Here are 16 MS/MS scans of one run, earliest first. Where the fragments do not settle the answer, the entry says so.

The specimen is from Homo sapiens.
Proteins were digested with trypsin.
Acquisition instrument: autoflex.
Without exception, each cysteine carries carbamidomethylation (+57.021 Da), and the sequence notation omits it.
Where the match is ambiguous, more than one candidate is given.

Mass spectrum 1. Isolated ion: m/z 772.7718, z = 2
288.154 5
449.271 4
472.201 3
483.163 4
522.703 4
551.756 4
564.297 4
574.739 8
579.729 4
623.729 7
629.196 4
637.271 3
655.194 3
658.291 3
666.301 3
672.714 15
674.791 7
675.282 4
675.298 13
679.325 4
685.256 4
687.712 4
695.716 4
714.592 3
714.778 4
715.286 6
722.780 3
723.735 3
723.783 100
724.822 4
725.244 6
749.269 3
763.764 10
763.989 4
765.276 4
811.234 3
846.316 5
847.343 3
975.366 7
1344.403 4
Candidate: SLSDS[+79.9663]ES[+79.9663]DDSKSK (very strong)
Fragment assignments:
288.154 5 b3
449.271 4 y4
472.201 3 b5-H3PO4
483.163 4 ?
522.703 4 y9-H3PO4++
551.756 4 ?
564.297 4 y5
574.739 8 ?
579.729 4 ?
623.729 7 y11-H3PO4++
629.196 4 y10++
637.271 3 ?
655.194 3 ?
658.291 3 ?
666.301 3 ?
672.714 15 y11++
674.791 7 ?
675.282 4 ?
675.298 13 ?
679.325 4 y6
685.256 4 ?
687.712 4 ?
695.716 4 ?
714.592 3 ?
714.778 4 ?
715.286 6 ?
722.780 3 ?
723.735 3 ?
723.783 100 precursor-H3PO4++
724.822 4 ?
725.244 6 ?
749.269 3 ?
763.764 10 precursor-H2O++
763.989 4 ?
765.276 4 ?
811.234 3 ?
846.316 5 y7
847.343 3 ?
975.366 7 y8
1344.403 4 y11

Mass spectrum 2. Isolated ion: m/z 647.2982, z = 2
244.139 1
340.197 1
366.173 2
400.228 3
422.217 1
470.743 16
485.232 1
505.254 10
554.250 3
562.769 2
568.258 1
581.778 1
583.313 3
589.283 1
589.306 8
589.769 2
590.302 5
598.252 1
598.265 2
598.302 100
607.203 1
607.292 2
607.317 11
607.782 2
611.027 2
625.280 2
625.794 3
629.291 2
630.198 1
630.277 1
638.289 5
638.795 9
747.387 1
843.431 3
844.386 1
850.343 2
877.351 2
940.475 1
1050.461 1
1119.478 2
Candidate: RSPTSS[+79.9663]PTPQR (moderate) / RSPTSSPT[+79.9663]PQR (very weak) / RSPTS[+79.9663]SPTPQR (very weak)
Fragment assignments (first sequence):
244.139 1 b2
340.197 1 ?
366.173 2 ?
400.228 3 y3
422.217 1 ?
470.743 16 ?
485.232 1 ?
505.254 10 ?
554.250 3 ?
562.769 2 ?
568.258 1 ?
581.778 1 ?
583.313 3 ?
589.283 1 ?
589.306 8 ?
589.769 2 ?
590.302 5 ?
598.252 1 ?
598.265 2 ?
598.302 100 precursor-H3PO4++
607.203 1 ?
607.292 2 ?
607.317 11 ?
607.782 2 ?
611.027 2 ?
625.280 2 ?
625.794 3 ?
629.291 2 ?
630.198 1 ?
630.277 1 ?
638.289 5 precursor-H2O++
638.795 9 precursor-NH3++
747.387 1 ?
843.431 3 ?
844.386 1 ?
850.343 2 ?
877.351 2 b8-NH3
940.475 1 ?
1050.461 1 y9
1119.478 2 b10

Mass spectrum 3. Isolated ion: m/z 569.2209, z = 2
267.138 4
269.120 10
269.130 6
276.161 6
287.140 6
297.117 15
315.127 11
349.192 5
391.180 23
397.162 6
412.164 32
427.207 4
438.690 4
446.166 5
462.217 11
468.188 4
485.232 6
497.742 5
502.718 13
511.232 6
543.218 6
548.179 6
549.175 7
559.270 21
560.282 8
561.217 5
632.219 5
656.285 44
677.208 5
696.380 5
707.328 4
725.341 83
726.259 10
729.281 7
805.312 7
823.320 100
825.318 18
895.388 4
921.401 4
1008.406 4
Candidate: EGQPS[+79.9663]PADEK (very strong)
Fragment assignments:
267.138 4 ?
269.120 10 ?
269.130 6 ?
276.161 6 ?
287.140 6 ?
297.117 15 b3-H2O
315.127 11 b3
349.192 5 ?
391.180 23 y3
397.162 6 ?
412.164 32 y7++
427.207 4 y8-H3PO4++
438.690 4 ?
446.166 5 ?
462.217 11 y4
468.188 4 ?
485.232 6 ?
497.742 5 ?
502.718 13 ?
511.232 6 ?
543.218 6 ?
548.179 6 ?
549.175 7 ?
559.270 21 y5
560.282 8 ?
561.217 5 ?
632.219 5 ?
656.285 44 ?
677.208 5 ?
696.380 5 ?
707.328 4 ?
725.341 83 y7-H3PO4
726.259 10 y6
729.281 7 ?
805.312 7 y7-H2O
823.320 100 y7
825.318 18 ?
895.388 4 ?
921.401 4 ?
1008.406 4 y9

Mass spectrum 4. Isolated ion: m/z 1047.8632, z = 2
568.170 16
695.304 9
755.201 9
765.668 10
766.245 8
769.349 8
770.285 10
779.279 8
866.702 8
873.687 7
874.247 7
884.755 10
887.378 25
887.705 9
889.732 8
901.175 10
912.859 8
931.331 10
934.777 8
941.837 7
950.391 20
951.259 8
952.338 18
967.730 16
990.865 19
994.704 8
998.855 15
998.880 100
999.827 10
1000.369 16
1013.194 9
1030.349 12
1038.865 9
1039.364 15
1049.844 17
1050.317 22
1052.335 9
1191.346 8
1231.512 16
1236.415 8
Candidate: RES[+79.9663]DES[+79.9663]GESAPDEGGEGAR (weak)
Fragment assignments:
568.170 16 b4
695.304 9 ?
755.201 9 ?
765.668 10 ?
766.245 8 b6-H3PO4
769.349 8 ?
770.285 10 ?
779.279 8 ?
866.702 8 ?
873.687 7 ?
874.247 7 ?
884.755 10 ?
887.378 25 y9
887.705 9 ?
889.732 8 ?
901.175 10 ?
912.859 8 ?
931.331 10 ?
934.777 8 ?
941.837 7 ?
950.391 20 ?
951.259 8 ?
952.338 18 ?
967.730 16 ?
990.865 19 ?
994.704 8 ?
998.855 15 ?
998.880 100 precursor-H3PO4++
999.827 10 ?
1000.369 16 ?
1013.194 9 ?
1030.349 12 ?
1038.865 9 precursor-H2O++
1039.364 15 precursor-NH3++
1049.844 17 ?
1050.317 22 ?
1052.335 9 ?
1191.346 8 b10-NH3
1231.512 16 y13
1236.415 8 ?

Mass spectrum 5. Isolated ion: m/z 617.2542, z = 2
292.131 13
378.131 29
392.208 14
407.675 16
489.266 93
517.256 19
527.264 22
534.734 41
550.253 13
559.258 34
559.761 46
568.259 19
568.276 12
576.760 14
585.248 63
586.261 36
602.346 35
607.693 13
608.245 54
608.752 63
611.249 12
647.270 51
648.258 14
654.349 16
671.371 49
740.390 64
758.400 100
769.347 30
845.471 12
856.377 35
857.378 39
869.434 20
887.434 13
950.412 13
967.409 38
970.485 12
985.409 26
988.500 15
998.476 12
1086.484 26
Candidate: M[+15.9949]TESS[+79.9663]LPSASK (very strong)
Fragment assignments:
292.131 13 ?
378.131 29 b3
392.208 14 y4
407.675 16 ?
489.266 93 y5
517.256 19 ?
527.264 22 ?
534.734 41 y10-H2O++
550.253 13 ?
559.258 34 ?
559.761 46 ?
568.259 19 ?
568.276 12 precursor-H3PO4++
576.760 14 ?
585.248 63 ?
586.261 36 ?
602.346 35 y6
607.693 13 ?
608.245 54 precursor-H2O++
608.752 63 precursor-NH3++
611.249 12 ?
647.270 51 b6-H3PO4
648.258 14 ?
654.349 16 ?
671.371 49 y7-H3PO4
740.390 64 ?
758.400 100 y8-H3PO4
769.347 30 y7
845.471 12 ?
856.377 35 y8
857.378 39 ?
869.434 20 ?
887.434 13 y9-H3PO4
950.412 13 ?
967.409 38 y9-H2O
970.485 12 ?
985.409 26 y9
988.500 15 y10-H3PO4
998.476 12 ?
1086.484 26 y10

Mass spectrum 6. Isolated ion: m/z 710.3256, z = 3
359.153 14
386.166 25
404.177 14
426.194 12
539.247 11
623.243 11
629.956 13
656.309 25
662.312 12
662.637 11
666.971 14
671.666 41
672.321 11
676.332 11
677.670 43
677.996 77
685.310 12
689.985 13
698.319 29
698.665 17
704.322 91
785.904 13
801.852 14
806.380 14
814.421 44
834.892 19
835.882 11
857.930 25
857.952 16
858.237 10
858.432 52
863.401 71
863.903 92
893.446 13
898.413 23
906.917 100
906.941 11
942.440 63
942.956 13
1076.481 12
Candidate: SGTASGGSTPHLGGPGPGRPS[+79.9663]SK (weak) / SGTASGGSTPHLGGPGPGRPSS[+79.9663]K (weak)
Fragment assignments (first sequence):
359.153 14 ?
386.166 25 b5-H2O
404.177 14 b5
426.194 12 ?
539.247 11 ?
623.243 11 ?
629.956 13 ?
656.309 25 ?
662.312 12 y21+++
662.637 11 ?
666.971 14 ?
671.666 41 ?
672.321 11 ?
676.332 11 ?
677.670 43 precursor-H3PO4+++
677.996 77 ?
685.310 12 ?
689.985 13 ?
698.319 29 ?
698.665 17 ?
704.322 91 precursor-H2O+++
785.904 13 y17-H3PO4++
801.852 14 ?
806.380 14 y16++
814.421 44 y18-H3PO4++
834.892 19 y17++
835.882 11 ?
857.930 25 y19-H3PO4++
857.952 16 ?
858.237 10 ?
858.432 52 ?
863.401 71 y18++
863.903 92 y18++ M+1
893.446 13 y20-H3PO4++
898.413 23 ?
906.917 100 y19++
906.941 11 ?
942.440 63 y20++
942.956 13 ?
1076.481 12 y11

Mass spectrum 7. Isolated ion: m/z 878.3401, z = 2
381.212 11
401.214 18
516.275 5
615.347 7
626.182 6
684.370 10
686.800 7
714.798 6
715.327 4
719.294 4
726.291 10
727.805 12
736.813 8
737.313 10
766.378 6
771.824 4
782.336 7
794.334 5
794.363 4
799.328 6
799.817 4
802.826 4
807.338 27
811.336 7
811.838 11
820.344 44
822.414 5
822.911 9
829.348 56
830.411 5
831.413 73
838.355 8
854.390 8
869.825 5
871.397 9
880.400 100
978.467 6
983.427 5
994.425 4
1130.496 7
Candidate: ANTS[+79.9663]GDFEKDDDAYK (weak) / ANT[+79.9663]SGDFEKDDDAYK (weak)
Fragment assignments (first sequence):
381.212 11 y3
401.214 18 ?
516.275 5 ?
615.347 7 ?
626.182 6 b6
684.370 10 ?
686.800 7 ?
714.798 6 ?
715.327 4 ?
719.294 4 ?
726.291 10 y6
727.805 12 ?
736.813 8 y13-H3PO4++
737.313 10 y13-H3PO4++ M+1
766.378 6 ?
771.824 4 ?
782.336 7 ?
794.334 5 ?
794.363 4 ?
799.328 6 ?
799.817 4 ?
802.826 4 ?
807.338 27 ?
811.336 7 ?
811.838 11 ?
820.344 44 ?
822.414 5 ?
822.911 9 ?
829.348 56 precursor-H3PO4++
830.411 5 ?
831.413 73 ?
838.355 8 ?
854.390 8 y7
869.825 5 precursor-NH3++
871.397 9 ?
880.400 100 ?
978.467 6 ?
983.427 5 y8
994.425 4 ?
1130.496 7 y9

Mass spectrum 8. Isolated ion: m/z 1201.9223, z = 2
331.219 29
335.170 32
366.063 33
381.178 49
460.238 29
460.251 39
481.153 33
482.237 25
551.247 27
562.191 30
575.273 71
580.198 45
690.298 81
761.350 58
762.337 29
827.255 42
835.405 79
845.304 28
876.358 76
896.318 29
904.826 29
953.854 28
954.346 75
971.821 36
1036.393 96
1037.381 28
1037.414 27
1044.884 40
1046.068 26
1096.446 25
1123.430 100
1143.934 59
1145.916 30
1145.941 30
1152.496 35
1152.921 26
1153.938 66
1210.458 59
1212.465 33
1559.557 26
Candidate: ESS[+79.9663]ITSCCSTSSCDADDEGVR (very weak) / ESSITSCCS[+79.9663]TSSCDADDEGVR (very weak) / ES[+79.9663]SITSCCSTSSCDADDEGVR (very weak) / ESSIT[+79.9663]SCCSTSSCDADDEGVR (very weak)
Fragment assignments (first sequence):
331.219 29 ?
335.170 32 ?
366.063 33 b3-H2O
381.178 49 ?
460.238 29 ?
460.251 39 y4
481.153 33 ?
482.237 25 ?
551.247 27 ?
562.191 30 ?
575.273 71 y5
580.198 45 b5-H2O
690.298 81 y6
761.350 58 y7
762.337 29 ?
827.255 42 b7-H2O
835.405 79 ?
845.304 28 ?
876.358 76 y8
896.318 29 ?
904.826 29 ?
953.854 28 y17++
954.346 75 ?
971.821 36 ?
1036.393 96 y9
1037.381 28 ?
1037.414 27 ?
1044.884 40 y19-H3PO4++
1046.068 26 ?
1096.446 25 ?
1123.430 100 y10
1143.934 59 ?
1145.916 30 ?
1145.941 30 ?
1152.496 35 ?
1152.921 26 precursor-H3PO4++
1153.938 66 ?
1210.458 59 y11
1212.465 33 ?
1559.557 26 ?

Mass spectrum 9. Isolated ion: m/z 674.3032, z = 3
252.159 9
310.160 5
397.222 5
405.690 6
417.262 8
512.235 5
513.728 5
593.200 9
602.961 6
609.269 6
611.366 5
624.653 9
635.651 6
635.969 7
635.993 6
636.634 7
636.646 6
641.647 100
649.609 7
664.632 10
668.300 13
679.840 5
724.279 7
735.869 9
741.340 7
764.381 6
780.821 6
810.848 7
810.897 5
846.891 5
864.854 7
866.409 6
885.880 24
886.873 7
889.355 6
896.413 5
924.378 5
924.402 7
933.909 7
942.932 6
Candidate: HLDSSSNERPDIS[+79.9663]SIQR (weak) / HLDSSSNERPDISS[+79.9663]IQR (very weak) / HLDSSS[+79.9663]NERPDISSIQR (very weak)
Fragment assignments (first sequence):
252.159 9 ?
310.160 5 ?
397.222 5 ?
405.690 6 ?
417.262 8 ?
512.235 5 ?
513.728 5 b9++
593.200 9 ?
602.961 6 ?
609.269 6 b6-H2O
611.366 5 ?
624.653 9 ?
635.651 6 ?
635.969 7 ?
635.993 6 ?
636.634 7 ?
636.646 6 ?
641.647 100 precursor-H3PO4+++
649.609 7 ?
664.632 10 ?
668.300 13 precursor-H2O+++
679.840 5 ?
724.279 7 b7-NH3
735.869 9 y13-H3PO4++
741.340 7 y12++
764.381 6 ?
780.821 6 ?
810.848 7 ?
810.897 5 b15-H3PO4++
846.891 5 ?
864.854 7 ?
866.409 6 ?
885.880 24 y15++
886.873 7 ?
889.355 6 ?
896.413 5 ?
924.378 5 ?
924.402 7 ?
933.909 7 y16-NH3++
942.932 6 ?

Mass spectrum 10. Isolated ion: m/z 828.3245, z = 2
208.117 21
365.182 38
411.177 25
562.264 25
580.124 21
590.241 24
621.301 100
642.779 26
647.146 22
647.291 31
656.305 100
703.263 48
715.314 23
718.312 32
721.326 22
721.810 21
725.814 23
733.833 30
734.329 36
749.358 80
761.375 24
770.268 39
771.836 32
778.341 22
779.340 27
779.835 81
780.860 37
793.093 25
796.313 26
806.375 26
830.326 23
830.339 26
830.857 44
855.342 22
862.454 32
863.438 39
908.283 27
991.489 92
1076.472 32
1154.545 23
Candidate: S[+79.9663]CSSYELQQQSMK (strong) / SCS[+79.9663]SYELQQQSMK (very weak)
Fragment assignments (first sequence):
208.117 21 ?
365.182 38 y3
411.177 25 ?
562.264 25 ?
580.124 21 ?
590.241 24 ?
621.301 100 y5
642.779 26 ?
647.146 22 b5-H2O
647.291 31 ?
656.305 100 y11-NH3++
703.263 48 ?
715.314 23 ?
718.312 32 ?
721.326 22 ?
721.810 21 ?
725.814 23 ?
733.833 30 ?
734.329 36 ?
749.358 80 y6
761.375 24 ?
770.268 39 ?
771.836 32 ?
778.341 22 ?
779.340 27 precursor-H3PO4++
779.835 81 ?
780.860 37 ?
793.093 25 ?
796.313 26 ?
806.375 26 ?
830.326 23 ?
830.339 26 ?
830.857 44 ?
855.342 22 ?
862.454 32 y7
863.438 39 ?
908.283 27 ?
991.489 92 y8
1076.472 32 ?
1154.545 23 y9

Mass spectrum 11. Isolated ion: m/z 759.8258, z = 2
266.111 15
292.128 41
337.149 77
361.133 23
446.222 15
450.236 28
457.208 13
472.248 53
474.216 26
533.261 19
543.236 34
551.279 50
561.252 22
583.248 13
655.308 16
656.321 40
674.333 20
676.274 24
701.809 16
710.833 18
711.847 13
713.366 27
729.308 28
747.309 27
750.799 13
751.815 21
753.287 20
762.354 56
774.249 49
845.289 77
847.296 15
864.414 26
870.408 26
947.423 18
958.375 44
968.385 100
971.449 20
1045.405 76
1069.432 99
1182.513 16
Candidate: ASSDLSIASS[+79.9663]EEDK (weak) / ASSDLSIAS[+79.9663]SEEDK (very weak)
Fragment assignments (first sequence):
266.111 15 ?
292.128 41 ?
337.149 77 ?
361.133 23 b4
446.222 15 a5
450.236 28 ?
457.208 13 ?
472.248 53 ?
474.216 26 b5
533.261 19 ?
543.236 34 b6-H2O
551.279 50 ?
561.252 22 b6
583.248 13 ?
655.308 16 ?
656.321 40 b7-H2O
674.333 20 b7
676.274 24 y6-H3PO4
701.809 16 ?
710.833 18 ?
711.847 13 ?
713.366 27 ?
729.308 28 ?
747.309 27 y7-H3PO4
750.799 13 precursor-H2O++
751.815 21 ?
753.287 20 ?
762.354 56 ?
774.249 49 y6
845.289 77 y7
847.296 15 ?
864.414 26 ?
870.408 26 ?
947.423 18 y9-H3PO4
958.375 44 y8
968.385 100 ?
971.449 20 ?
1045.405 76 y9
1069.432 99 ?
1182.513 16 ?

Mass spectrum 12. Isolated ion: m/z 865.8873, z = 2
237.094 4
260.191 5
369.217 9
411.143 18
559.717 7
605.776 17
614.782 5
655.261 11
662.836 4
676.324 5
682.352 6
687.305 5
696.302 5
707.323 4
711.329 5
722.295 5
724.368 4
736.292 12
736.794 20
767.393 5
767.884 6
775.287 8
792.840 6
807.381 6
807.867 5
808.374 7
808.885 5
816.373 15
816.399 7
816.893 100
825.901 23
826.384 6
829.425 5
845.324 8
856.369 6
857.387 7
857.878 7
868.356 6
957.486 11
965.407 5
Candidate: SRS[+79.9663]PHEAGFCVYLK (moderate) / S[+79.9663]RSPHEAGFCVYLK (very weak)
Fragment assignments (first sequence):
237.094 4 ?
260.191 5 ?
369.217 9 ?
411.143 18 b3
559.717 7 ?
605.776 17 b11-H3PO4++
614.782 5 ?
655.261 11 ?
662.836 4 ?
676.324 5 b6-H3PO4
682.352 6 y5
687.305 5 b12-H3PO4++
696.302 5 ?
707.323 4 ?
711.329 5 ?
722.295 5 ?
724.368 4 ?
736.292 12 b12++
736.794 20 b12++ M+1
767.393 5 ?
767.884 6 ?
775.287 8 ?
792.840 6 b13++
807.381 6 ?
807.867 5 ?
808.374 7 ?
808.885 5 ?
816.373 15 ?
816.399 7 ?
816.893 100 precursor-H3PO4++
825.901 23 ?
826.384 6 ?
829.425 5 y6
845.324 8 b7
856.369 6 ?
857.387 7 precursor-NH3++
857.878 7 ?
868.356 6 ?
957.486 11 y8
965.407 5 ?

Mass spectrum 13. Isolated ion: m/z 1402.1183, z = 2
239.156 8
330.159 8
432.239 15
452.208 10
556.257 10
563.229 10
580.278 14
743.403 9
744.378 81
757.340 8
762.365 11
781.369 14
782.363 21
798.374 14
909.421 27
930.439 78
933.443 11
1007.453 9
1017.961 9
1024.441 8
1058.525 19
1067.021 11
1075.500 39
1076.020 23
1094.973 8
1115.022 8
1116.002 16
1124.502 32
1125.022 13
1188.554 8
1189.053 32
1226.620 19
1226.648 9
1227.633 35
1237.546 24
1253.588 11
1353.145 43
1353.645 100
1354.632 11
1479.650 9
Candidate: SLEPEPQQSLEDGS[+79.9663]PAKGEPSQAWR (moderate) / SLEPEPQQS[+79.9663]LEDGSPAKGEPSQAWR (very weak)
Fragment assignments (first sequence):
239.156 8 ?
330.159 8 b3
432.239 15 y3
452.208 10 int. PEPQ
556.257 10 b5
563.229 10 ?
580.278 14 ?
743.403 9 ?
744.378 81 y6
757.340 8 ?
762.365 11 ?
781.369 14 b7
782.363 21 ?
798.374 14 ?
909.421 27 b8
930.439 78 y8
933.443 11 ?
1007.453 9 ?
1017.961 9 ?
1024.441 8 ?
1058.525 19 y9
1067.021 11 ?
1075.500 39 y20-H3PO4++
1076.020 23 ?
1094.973 8 ?
1115.022 8 ?
1116.002 16 y20-NH3++
1124.502 32 y20++
1125.022 13 ?
1188.554 8 y22-H3PO4++
1189.053 32 ?
1226.620 19 y11
1226.648 9 ?
1227.633 35 ?
1237.546 24 y22++
1253.588 11 ?
1353.145 43 precursor-H3PO4++
1353.645 100 precursor-H3PO4++ M+1
1354.632 11 ?
1479.650 9 b14-H3PO4

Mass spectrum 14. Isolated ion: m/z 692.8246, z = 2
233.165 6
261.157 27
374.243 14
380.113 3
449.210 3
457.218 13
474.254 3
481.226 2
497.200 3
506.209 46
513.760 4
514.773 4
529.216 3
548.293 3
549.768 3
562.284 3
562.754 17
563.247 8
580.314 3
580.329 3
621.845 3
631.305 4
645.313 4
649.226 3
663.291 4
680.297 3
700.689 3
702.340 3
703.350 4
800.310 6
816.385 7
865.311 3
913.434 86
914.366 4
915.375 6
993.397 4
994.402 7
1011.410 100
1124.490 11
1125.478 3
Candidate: FLIPNAS[+79.9663]QAESK (moderate) / FLIPNASQAES[+79.9663]K (very weak)
Fragment assignments (first sequence):
233.165 6 a2
261.157 27 b2
374.243 14 b3
380.113 3 ?
449.210 3 ?
457.218 13 y9-H3PO4++
474.254 3 ?
481.226 2 ?
497.200 3 y9-H2O++
506.209 46 y9++
513.760 4 y10-H3PO4++
514.773 4 ?
529.216 3 ?
548.293 3 ?
549.768 3 ?
562.284 3 y5
562.754 17 y10++
563.247 8 ?
580.314 3 ?
580.329 3 ?
621.845 3 ?
631.305 4 y6-H3PO4
645.313 4 ?
649.226 3 ?
663.291 4 ?
680.297 3 ?
700.689 3 ?
702.340 3 y7-H3PO4
703.350 4 ?
800.310 6 y7
816.385 7 y8-H3PO4
865.311 3 ?
913.434 86 y9-H3PO4
914.366 4 y8
915.375 6 ?
993.397 4 y9-H2O
994.402 7 y9-NH3
1011.410 100 y9
1124.490 11 y10
1125.478 3 ?

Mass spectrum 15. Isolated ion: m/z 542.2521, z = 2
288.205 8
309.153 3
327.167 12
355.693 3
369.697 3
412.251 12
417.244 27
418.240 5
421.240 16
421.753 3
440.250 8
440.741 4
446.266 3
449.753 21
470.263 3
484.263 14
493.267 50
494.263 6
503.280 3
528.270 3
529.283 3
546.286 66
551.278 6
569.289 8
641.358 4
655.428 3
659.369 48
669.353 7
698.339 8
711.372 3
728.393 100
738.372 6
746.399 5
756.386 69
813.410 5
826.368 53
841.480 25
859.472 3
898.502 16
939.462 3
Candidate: SGLS[+79.9663]LEELR (very strong)
Fragment assignments:
288.205 8 y2
309.153 3 ?
327.167 12 b4-H3PO4
355.693 3 ?
369.697 3 ?
412.251 12 ?
417.244 27 y3
418.240 5 ?
421.240 16 y7-H3PO4++
421.753 3 ?
440.250 8 b5-H3PO4
440.741 4 ?
446.266 3 ?
449.753 21 y8-H3PO4++
470.263 3 ?
484.263 14 ?
493.267 50 precursor-H3PO4++
494.263 6 ?
503.280 3 ?
528.270 3 y4-H2O
529.283 3 ?
546.286 66 y4
551.278 6 ?
569.289 8 b6-H3PO4
641.358 4 y5-H2O
655.428 3 ?
659.369 48 y5
669.353 7 ?
698.339 8 b7-H3PO4
711.372 3 ?
728.393 100 y6-H3PO4
738.372 6 ?
746.399 5 ?
756.386 69 ?
813.410 5 ?
826.368 53 y6
841.480 25 y7-H3PO4
859.472 3 ?
898.502 16 y8-H3PO4
939.462 3 y7

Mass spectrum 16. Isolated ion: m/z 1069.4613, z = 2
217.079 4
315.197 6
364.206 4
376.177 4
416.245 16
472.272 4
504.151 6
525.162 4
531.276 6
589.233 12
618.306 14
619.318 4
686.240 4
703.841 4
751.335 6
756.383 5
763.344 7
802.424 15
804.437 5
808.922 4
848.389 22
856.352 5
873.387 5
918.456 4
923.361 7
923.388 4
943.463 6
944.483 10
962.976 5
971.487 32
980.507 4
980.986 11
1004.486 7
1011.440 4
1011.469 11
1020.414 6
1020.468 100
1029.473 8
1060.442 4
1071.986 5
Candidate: TRPGS[+79.9663]FQS[+79.9663]LSDALSDTPAK (weak) / T[+79.9663]RPGSFQS[+79.9663]LSDALSDTPAK (weak) / T[+79.9663]RPGS[+79.9663]FQSLSDALSDTPAK (very weak)
Fragment assignments (first sequence):
217.079 4 int. DT
315.197 6 y3
364.206 4 ?
376.177 4 ?
416.245 16 y4
472.272 4 ?
504.151 6 ?
525.162 4 ?
531.276 6 y5
589.233 12 ?
618.306 14 y6
619.318 4 ?
686.240 4 ?
703.841 4 ?
751.335 6 ?
756.383 5 b7-H3PO4
763.344 7 ?
802.424 15 y8
804.437 5 ?
808.922 4 ?
848.389 22 ?
856.352 5 ?
873.387 5 ?
918.456 4 ?
923.361 7 ?
923.388 4 b8-H3PO4
943.463 6 ?
944.483 10 ?
962.976 5 ?
971.487 32 ?
980.507 4 ?
980.986 11 ?
1004.486 7 y10
1011.440 4 ?
1011.469 11 ?
1020.414 6 ?
1020.468 100 precursor-H3PO4++
1029.473 8 ?
1060.442 4 precursor-H2O++
1071.986 5 ?